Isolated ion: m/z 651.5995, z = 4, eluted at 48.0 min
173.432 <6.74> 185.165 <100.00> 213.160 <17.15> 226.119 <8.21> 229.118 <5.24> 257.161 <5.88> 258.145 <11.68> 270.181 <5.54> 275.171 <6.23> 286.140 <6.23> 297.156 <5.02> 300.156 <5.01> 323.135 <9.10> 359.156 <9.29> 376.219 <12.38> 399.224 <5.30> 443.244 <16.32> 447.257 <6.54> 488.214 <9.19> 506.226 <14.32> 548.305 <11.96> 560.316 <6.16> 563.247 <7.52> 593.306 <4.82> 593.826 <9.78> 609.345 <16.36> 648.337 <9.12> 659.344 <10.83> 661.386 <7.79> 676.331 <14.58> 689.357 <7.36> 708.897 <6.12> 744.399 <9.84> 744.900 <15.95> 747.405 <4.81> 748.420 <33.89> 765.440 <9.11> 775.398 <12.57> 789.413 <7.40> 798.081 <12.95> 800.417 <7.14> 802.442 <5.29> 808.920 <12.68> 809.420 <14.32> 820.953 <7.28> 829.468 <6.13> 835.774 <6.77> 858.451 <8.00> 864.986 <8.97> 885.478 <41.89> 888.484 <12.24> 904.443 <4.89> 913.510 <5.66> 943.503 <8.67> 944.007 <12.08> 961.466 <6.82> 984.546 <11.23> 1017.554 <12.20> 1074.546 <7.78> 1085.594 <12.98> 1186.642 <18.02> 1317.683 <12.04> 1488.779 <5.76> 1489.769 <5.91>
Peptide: VIN[Deamidated]DKFGIVEGLMTTVHSITATQK
Confidence: 0.90
Other contenders: none
Modified residues: deamidation on N3
Chemical formula: C115H191N29O37S
Theoretical neutral mass: 2602.3676 Da
Precursor mass error: +0.5 ppm
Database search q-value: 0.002
Protein match: Glyceraldehyde-3-phosphate dehydrogenase (A3FMH0)
Residues: 165-188
Taxon: Beta vulgaris
Stretches of unproven order: V1-I2, N3-F6, G11-L12, Q23-K24
Marked peaks: 275.171 = y2 | 376.219 = y3 | 447.257 = y4 | 548.305 = y5 | 661.386 = y6 | 748.420 = y7 | 885.478 = y8 | 443.244 = y8++ | 984.546 = y9 | 1085.594 = y10 | 1186.642 = y11 | 593.826 = y11++ | 1317.683 = y12 | 659.344 = y12++ | 744.399 = y14++ | 808.920 = y15++ | 858.451 = y16++ | 943.503 = y18++ | 213.160 = b2 | 775.398 = b7 | 888.484 = b8 | 648.337 = b18+++ | 257.161 = y2-H2O | 258.145 = y2-NH3 | 185.165 = a2 | 747.405 = a7 | 229.118 = int. IN[Deamidated] | 270.181 = int. GIV | 286.140 = int. VEG | 300.156 = int. EGL | 359.156 = int. N[Deamidated]DK | 399.224 = int. GIVE | 506.226 = int. N[Deamidated]DKF | 744.900 = y14++ isotope | 809.420 = y15++ isotope | 944.007 = y18++ isotope

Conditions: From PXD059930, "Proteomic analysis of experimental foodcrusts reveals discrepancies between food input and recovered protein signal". Proteolysis: trypsin. The instrument in this experiment was Orbitrap Fusion; ions were fragmented by HCD.